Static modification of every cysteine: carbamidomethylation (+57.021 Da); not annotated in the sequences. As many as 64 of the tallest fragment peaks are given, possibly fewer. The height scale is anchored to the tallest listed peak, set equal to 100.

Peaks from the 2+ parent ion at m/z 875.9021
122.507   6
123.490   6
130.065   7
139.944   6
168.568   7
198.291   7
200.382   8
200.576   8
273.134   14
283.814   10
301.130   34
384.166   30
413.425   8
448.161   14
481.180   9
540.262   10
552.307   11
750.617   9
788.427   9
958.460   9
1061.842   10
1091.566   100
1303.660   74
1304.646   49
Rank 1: NWM(+15.99)PDPAELEELYK
Confidence: good
Chemical formula: C79H115N17O26S
Calculated monoisotopic mass: 1749.7920 Da
Precursor mass error: -1.3 ppm
Intensity explained: 61%
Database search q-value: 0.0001
Observed mass: 1749.790 Da
Fragment annotation:
552.307 → y4
1091.566 → y9
1303.660 → y11
301.130 → b2
448.161 → b3
384.166 → b3-CH4SO
273.134 → a2

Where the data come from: Species in the dataset: Spodoptera frugiperda and Trichoplusia ni. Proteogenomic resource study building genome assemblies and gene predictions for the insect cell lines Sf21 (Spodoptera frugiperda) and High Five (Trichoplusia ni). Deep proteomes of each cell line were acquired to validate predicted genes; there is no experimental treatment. The sample: strain: High Five; material: cells; extract: tryptic peptides, high pH reversed-phase prefractionated; method: MaxQuant Andromeda peak list, HCD FTMS. Proteolysis was carried out with trypsin. Where isotope peaks gave a fragment's charge, it was converted to its singly charged m/z.